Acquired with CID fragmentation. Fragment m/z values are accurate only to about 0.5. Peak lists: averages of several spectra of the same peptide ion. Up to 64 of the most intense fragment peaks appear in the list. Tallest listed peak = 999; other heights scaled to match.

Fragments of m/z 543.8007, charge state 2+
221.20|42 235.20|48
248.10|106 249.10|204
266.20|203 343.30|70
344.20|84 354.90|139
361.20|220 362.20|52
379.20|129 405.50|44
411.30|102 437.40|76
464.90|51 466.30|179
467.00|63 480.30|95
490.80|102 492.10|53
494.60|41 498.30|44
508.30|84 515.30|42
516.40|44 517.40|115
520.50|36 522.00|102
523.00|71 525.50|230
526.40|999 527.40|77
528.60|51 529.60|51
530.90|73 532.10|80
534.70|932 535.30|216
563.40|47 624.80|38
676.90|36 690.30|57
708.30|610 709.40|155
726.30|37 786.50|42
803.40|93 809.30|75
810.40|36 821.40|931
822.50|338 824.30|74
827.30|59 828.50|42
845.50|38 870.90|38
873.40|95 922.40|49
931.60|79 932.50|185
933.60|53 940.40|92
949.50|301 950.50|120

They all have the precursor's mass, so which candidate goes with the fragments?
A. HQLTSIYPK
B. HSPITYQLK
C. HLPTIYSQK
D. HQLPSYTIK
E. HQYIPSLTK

Choose D, HQLPSYTIK.

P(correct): 0.99
Ion assignments: 708.30: y6, 354.90: y6²⁺, 821.40: y7, 411.30: y7²⁺, 949.50: y8, 266.20: b2, 379.20: b3, 563.40: b5, 726.30: b6, 827.30: b7, 940.40: b8, 344.20: y3-NH3, 690.30: y6-H2O, 803.40: y7-H2O, 932.50: y8-NH3, 466.30: y8-H2O²⁺, 248.10: b2-H2O, 249.10: b2-NH3, 809.30: b7-H2O, 922.40: b8-H2O, 361.20: y3 or b3-H2O, 534.70: parent-H2O²⁺, 709.40: y6+i, 822.50: y7+i, 933.60: y8-NH3+i, 950.50: y8+i